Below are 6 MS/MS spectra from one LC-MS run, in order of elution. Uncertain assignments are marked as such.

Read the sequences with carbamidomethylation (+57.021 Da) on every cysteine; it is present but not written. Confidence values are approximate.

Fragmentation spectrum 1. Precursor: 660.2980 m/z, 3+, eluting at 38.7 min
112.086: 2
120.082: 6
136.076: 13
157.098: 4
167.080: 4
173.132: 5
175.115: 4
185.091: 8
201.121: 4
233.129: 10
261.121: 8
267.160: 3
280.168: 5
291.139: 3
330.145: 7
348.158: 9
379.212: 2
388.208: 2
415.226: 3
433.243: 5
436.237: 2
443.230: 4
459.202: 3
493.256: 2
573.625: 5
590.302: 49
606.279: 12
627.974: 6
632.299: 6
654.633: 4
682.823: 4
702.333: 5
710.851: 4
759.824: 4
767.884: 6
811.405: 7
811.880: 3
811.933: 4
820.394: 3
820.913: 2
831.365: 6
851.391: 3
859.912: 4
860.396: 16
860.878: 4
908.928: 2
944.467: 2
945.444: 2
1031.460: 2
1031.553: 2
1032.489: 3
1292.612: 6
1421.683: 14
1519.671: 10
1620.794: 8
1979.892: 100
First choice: YPSLGTGGGFRES[Phospho]PGGGFR, probability 80%; YPSLGT[Phospho]GGGFRESPGGGFR, probability 10%
Too few site-determining ions to place the modification firmly.
Neutral mass: 1977.872 Da
Matched peaks, taking the likeliest candidate: 120.08 imm(F) | 136.08 imm(Y) | 233.13 a2 | 261.12 b2 | 330.15 b3-H2O | 348.16 b3 | 379.21 y3 | 436.24 y4 | 443.23 b4-H2O | 493.26 y5 | 590.30 y6 | 654.63 p-NH3+++ | 710.85 y15-H3PO4++ | 759.82 y15++ | 851.39 y17-NH3++ | 944.47 y9-H3PO4 | 1620.79 y17-H3PO4

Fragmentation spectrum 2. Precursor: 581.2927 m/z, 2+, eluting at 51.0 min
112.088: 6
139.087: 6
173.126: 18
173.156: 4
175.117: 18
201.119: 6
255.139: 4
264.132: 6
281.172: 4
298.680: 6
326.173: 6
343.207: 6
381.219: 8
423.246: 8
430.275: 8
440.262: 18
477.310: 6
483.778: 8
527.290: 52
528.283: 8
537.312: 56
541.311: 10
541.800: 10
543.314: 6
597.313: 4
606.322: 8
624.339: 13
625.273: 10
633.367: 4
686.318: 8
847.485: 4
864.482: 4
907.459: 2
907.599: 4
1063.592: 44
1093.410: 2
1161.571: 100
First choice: SITRS[Phospho]PPPAR, probability 85%
Neutral mass: 1160.571 Da | Order not fixed by the main ion series: S1-S5, P8-A9
Matched peaks: 173.13 a2 | 175.12 y1 | 343.21 y3 | 440.26 y4 | 527.29 b5-H3PO4 | 537.31 y5 | 624.34 b6-H3PO4 | 625.27 b5 | 1161.57 p

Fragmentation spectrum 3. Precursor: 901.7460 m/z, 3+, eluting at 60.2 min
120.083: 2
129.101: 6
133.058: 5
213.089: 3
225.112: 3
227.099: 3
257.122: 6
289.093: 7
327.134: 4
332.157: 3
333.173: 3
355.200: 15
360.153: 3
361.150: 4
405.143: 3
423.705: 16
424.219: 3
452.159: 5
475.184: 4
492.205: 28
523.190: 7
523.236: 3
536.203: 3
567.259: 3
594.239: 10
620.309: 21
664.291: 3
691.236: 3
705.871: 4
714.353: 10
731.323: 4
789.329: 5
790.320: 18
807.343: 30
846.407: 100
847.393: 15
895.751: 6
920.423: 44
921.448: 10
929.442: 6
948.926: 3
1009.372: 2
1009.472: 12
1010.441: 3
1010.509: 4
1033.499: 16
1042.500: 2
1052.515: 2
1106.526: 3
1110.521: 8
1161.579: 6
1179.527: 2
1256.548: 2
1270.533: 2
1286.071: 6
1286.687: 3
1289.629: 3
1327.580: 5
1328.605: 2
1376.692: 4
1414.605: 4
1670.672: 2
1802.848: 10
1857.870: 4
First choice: AGCYAANVIIQQSGCTYPEKPDFN, probability 99%
Neutral mass: 2702.216 Da | Order not fixed by the main ion series: A1-C3, N7-V8, P18-E19, P21-F23
Matched peaks: 120.08 imm(F) | 213.09 int PD | 289.09 b3 | 355.20 int PEK | 360.15 int PDF | 423.71 y7++ | 452.16 b4 | 475.18 y4-NH3 | 492.21 y4 | 523.19 b5 | 594.24 b6 | 620.31 y5 | 664.29 y11++ | 731.32 y6-H2O | 789.33 b8-H2O | 790.32 b8-NH3 | 807.34 b8 | 846.41 y7 | 895.75 p-H2O+++ | 920.42 b9 | 948.93 y16++ | 1009.47 y8 | 1033.50 b10 | 1106.53 b20++ | 1110.52 y9 | 1161.58 b11 | 1270.53 y10 | 1286.07 b23++ | 1289.63 b12 | 1327.58 y11 | 1414.61 y12

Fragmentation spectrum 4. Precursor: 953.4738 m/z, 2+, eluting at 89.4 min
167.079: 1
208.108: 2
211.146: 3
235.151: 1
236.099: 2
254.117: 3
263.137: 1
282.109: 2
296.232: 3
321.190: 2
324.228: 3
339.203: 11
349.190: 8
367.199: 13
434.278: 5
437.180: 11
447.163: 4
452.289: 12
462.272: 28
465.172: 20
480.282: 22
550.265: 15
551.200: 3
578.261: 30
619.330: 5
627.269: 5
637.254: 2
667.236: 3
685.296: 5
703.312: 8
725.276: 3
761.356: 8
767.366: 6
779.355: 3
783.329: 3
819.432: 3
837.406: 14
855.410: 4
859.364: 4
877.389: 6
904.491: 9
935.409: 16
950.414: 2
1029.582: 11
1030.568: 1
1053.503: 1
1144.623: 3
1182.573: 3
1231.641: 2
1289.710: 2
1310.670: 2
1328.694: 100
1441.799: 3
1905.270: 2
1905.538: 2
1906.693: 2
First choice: SS[Phospho]PLIPSDPITVTIEEK, probability 70%; S[Phospho]SPLIPSDPITVTIEEK, probability 30%
Too few site-determining ions to place the modification firmly.
Neutral mass: 1904.933 Da
Matched peaks, taking the likeliest candidate: 254.12 b3-H3PO4 | 324.23 int PLI | 367.20 b4-H3PO4 | 437.18 a4 | 447.16 b4-H2O | 465.17 b4 | 480.28 b5-H3PO4 | 550.27 a5 | 578.26 b5 | 619.33 y5 | 819.43 y7 | 859.36 b8-H2O | 904.49 p-H3PO4++ | 1029.58 y9 | 1144.62 y10 | 1231.64 y11 | 1310.67 y12-H2O | 1328.69 y12 | 1441.80 y13

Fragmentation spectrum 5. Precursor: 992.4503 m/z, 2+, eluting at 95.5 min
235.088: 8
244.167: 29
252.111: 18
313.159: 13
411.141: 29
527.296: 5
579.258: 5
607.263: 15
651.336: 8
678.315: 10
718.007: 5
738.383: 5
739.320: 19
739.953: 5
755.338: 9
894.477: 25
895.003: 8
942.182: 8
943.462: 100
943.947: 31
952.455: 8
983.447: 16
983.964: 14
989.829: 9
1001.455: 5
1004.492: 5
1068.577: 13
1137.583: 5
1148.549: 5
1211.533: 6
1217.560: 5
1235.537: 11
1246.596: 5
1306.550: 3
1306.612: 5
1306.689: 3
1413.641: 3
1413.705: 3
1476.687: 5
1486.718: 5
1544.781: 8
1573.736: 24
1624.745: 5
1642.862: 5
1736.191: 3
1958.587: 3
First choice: SRS[Phospho]PVAAS[Phospho]PVVNGEAASPK, probability 45%; SRS[Phospho]PVAASPVVNGEAAS[Phospho]PK, probability 25%; S[Phospho]RSPVAAS[Phospho]PVVNGEAASPK, probability 15%; S[Phospho]RSPVAASPVVNGEAAS[Phospho]PK, probability 10%
Too few site-determining ions to place the modification firmly.
Neutral mass: 1982.886 Da
Matched peaks, taking the likeliest candidate: 244.17 y2 | 411.14 b3 | 607.26 b5 | 943.46 p-H3PO4++ | 983.45 p-H2O++ | 1068.58 y11 | 1211.53 b11 | 1217.56 y12-H2O | 1306.61 y13

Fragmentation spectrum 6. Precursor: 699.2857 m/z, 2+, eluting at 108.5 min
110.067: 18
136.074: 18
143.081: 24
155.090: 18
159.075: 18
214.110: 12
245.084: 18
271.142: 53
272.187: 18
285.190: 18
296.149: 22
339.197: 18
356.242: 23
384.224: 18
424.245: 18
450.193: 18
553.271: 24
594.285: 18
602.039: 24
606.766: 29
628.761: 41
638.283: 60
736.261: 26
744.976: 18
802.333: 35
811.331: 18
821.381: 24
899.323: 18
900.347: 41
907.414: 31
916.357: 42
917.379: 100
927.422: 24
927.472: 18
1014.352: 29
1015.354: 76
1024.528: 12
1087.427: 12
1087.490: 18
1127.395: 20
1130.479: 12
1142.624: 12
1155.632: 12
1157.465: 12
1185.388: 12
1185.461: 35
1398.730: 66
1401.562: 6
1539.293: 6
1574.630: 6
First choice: AAAGIDYDSSY[Phospho]GK, probability 35%; AAAGIDYDSS[Phospho]YGK, probability 35%; AAAGIDYDS[Phospho]SYGK, probability 15%
Too few site-determining ions to place the modification firmly.
Neutral mass: 1396.557 Da
Matched peaks, taking the likeliest candidate: 136.07 imm(Y) | 143.08 b2 | 271.14 b4 | 384.22 b5 | 736.26 y6 | 899.32 y7 | 1014.35 y8

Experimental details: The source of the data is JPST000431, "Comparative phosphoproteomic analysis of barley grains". Recorded for this sample: organism: Hordeum vulgare; material: seed embryo; extract: phosphopeptide enrichment (HAMMOC). Proteolysis: trypsin. Instrument: TripleTOF 5600.